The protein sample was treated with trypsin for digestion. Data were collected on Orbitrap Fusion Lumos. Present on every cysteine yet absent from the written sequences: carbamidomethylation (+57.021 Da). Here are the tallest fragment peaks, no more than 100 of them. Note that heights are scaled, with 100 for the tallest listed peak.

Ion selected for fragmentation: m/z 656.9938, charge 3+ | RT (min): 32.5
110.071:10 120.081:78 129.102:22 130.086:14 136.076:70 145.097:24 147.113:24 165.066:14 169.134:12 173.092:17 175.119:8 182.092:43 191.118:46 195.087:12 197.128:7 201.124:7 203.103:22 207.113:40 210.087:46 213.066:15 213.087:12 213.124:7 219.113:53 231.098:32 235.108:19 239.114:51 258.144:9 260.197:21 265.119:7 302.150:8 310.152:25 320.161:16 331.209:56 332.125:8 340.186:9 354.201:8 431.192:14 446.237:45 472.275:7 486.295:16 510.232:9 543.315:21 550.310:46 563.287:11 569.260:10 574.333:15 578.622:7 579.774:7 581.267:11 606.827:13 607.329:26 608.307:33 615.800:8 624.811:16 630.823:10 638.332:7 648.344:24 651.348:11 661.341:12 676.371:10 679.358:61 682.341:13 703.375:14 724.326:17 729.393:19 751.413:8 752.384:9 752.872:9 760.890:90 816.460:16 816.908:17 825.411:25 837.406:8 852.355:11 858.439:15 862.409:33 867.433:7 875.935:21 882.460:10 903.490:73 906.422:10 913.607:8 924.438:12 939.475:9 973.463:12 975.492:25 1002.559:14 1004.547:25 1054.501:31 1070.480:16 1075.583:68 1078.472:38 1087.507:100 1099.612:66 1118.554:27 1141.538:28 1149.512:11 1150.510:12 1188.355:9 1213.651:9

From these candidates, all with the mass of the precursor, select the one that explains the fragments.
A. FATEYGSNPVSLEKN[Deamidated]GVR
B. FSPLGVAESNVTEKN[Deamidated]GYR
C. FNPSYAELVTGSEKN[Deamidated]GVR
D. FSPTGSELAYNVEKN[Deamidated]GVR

A
Looking at matched b and y ions, we get 18 for A, 4 for B, 5 for C and 6 for D.

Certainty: 99%
Interpreted peaks:
760.890: y14 2+
120.081: imm. F
903.490: y8
136.076: imm. Y
1099.612: y10
679.358: y13 2+
331.209: y3
219.113: b2
191.118: a2
550.310: y10 2+
446.237: y4
231.098: internal TE
607.329: y11 2+
825.411: y15 2+
145.097: internal AT-CO
203.103: internal TE-CO
875.935: y16 2+
173.092: internal AT
320.161: b3
816.460: y7
574.333: y5
703.375: y6
431.192: b4-H2O
1002.559: y9
169.134: internal PV-CO
213.087: internal TE-H2O
852.355: b8-H2O
258.144: internal EK
1213.651: y11
752.384: y14-NH3 2+
175.119: y1
302.150: b3-H2O
197.128: internal PV
201.124: internal SL